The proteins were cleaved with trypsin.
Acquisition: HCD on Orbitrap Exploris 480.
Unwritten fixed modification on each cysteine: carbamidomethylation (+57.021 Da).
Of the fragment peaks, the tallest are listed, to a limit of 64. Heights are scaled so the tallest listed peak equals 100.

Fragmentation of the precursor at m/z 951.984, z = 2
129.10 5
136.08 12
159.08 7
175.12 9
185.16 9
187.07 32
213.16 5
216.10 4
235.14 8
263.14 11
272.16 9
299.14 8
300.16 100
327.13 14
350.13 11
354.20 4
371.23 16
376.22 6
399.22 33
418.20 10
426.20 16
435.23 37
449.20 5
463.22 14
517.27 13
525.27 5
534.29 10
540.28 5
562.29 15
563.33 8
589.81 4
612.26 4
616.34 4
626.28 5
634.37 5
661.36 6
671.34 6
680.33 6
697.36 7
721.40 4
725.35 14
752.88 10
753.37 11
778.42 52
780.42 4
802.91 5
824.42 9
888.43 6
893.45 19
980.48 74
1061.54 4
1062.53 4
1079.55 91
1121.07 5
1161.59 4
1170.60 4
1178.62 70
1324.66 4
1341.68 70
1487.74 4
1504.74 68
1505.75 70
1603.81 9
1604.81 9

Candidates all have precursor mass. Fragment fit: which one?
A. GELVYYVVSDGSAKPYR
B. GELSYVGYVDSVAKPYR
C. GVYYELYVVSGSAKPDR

Choice A, GELVYYVVSDGSAKPYR. Matched b and y ions per candidate: 23 for A, 7 for B and 6 for C.

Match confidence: 0.99
Labelled peaks:
175.12: y1
435.23: y3
563.33: y4
634.37: y5
721.40: y6
778.42: y7
893.45: y8
980.48: y9
1079.55: y10
540.28: y10++
1178.62: y11
589.81: y11++
1341.68: y12
671.34: y12++
1504.74: y13
752.88: y13++
1603.81: y14
187.07: b2
300.16: b3
399.22: b4
562.29: b5
725.35: b6
824.42: b7
1061.54: y10-H2O
1062.53: y10-NH3
1161.59: y11-NH3
1324.66: y12-NH3
159.08: a2
272.16: a3
371.23: a4
534.29: a5
697.36: a6
185.16: int LV-CO
213.16: int LV
216.10: int GSA
235.14: int VY-CO
263.14: int VY
299.14: int YY-CO
327.13: int YY
376.22: int LVY
426.20: int VYY
525.27: int VYYV
136.08: immonium Y
753.37: y13++ isotope
1505.75: y13 isotope
1604.81: y14 isotope